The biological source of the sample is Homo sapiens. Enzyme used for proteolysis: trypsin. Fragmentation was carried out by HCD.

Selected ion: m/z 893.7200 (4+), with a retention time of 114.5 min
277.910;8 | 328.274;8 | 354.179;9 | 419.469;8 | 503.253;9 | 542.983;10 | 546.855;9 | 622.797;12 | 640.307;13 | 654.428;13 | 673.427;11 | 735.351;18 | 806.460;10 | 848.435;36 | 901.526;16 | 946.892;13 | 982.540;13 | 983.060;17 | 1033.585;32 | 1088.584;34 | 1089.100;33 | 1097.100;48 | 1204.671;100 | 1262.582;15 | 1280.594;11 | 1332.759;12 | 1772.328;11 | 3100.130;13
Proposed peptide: IASHYYITN(+0.98)DTVQTYNQLLKPTLSEIELFR
Chance of being right: 0.25
Runners-up: IASHYYITNDTVQTYNQLLKPTLSEIELFR picked at isotope +1, probability 0.25; IASHYYITNDTVQTYN(+0.98)QLLKPTLSEIELFR, probability 0.05
Neutral mass: 3570.851 Da
Fragment matches under the best match:
277.910;8 <?> | 328.274;8 <?> | 354.179;9 <?> | 419.469;8 <?> | 503.253;9 <?> | 542.983;10 <?> | 546.855;9 <?> | 622.797;12 <?> | 640.307;13 <?> | 654.428;13 <?> | 673.427;11 <?> | 735.351;18 <b6> | 806.460;10 <y6> | 848.435;36 <b7> | 901.526;16 <?> | 946.892;13 <?> | 982.540;13 <y16^2+> | 983.060;17 <?> | 1033.585;32 <?> | 1088.584;34 <y18-17^2+> | 1089.100;33 <?> | 1097.100;48 <y18^2+> | 1204.671;100 <y10> | 1262.582;15 <b11-18> | 1280.594;11 <b11> | 1332.759;12 <y11> | 1772.328;11 <?> | 3100.130;13 <?>